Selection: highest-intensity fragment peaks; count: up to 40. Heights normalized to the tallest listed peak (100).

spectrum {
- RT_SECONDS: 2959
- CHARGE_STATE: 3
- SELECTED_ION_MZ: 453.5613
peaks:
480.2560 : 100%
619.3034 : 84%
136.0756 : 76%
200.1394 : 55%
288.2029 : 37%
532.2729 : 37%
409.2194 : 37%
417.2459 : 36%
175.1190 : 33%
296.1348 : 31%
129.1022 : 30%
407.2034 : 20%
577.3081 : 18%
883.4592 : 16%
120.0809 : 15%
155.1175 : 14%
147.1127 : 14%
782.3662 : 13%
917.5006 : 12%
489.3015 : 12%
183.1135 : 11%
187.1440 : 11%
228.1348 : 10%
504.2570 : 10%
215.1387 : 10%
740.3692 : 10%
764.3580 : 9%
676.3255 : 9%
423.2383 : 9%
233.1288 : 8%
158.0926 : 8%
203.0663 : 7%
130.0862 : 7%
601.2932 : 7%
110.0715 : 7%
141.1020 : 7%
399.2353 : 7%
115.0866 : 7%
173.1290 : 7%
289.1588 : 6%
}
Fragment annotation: 175.1190 y1 | 288.2029 y2 | 417.2459 y3 | 532.2729 y4 | 619.3034 y5 | 782.3662 y6 | 296.1348 b2 | 409.2194 b3 | 480.2560 b4 | 577.3081 b5 | 289.1588 b5++ | 740.3692 b6 | 158.0926 y1-NH3 | 399.2353 y3-H2O | 601.2932 y5-H2O | 764.3580 y6-H2O | 203.0663 int SD | 110.0715 immonium H | 136.0756 immonium Y
What it could be:
* [Carbamidomethyl]-THLAPYSDELR	55%
* TH[Carbamidomethyl]LAPYSDELR	20%
Measured neutral mass: 1357.662 Da

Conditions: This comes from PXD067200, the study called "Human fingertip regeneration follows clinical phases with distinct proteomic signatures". Derived from Homo sapiens. Human fingertip amputations were treated with a silicone finger cap with a reservoir from which wound fluid was collected at regular intervals during regeneration. Wound fluid proteomes were profiled by gel-based LC-MS/MS to characterize four clinically defined regeneration phases (coagulation, hypergranulation, proliferation, epithelialization). Each wound fluid sample was separated on a gel and cut into several regions that were measured separately. Experimental condition: material: wound fluid; clinical group: fingertip amputation wound; treatment: silicone finger cap. The digesting enzyme was trypsin. Instrument of acquisition: Q Exactive HF.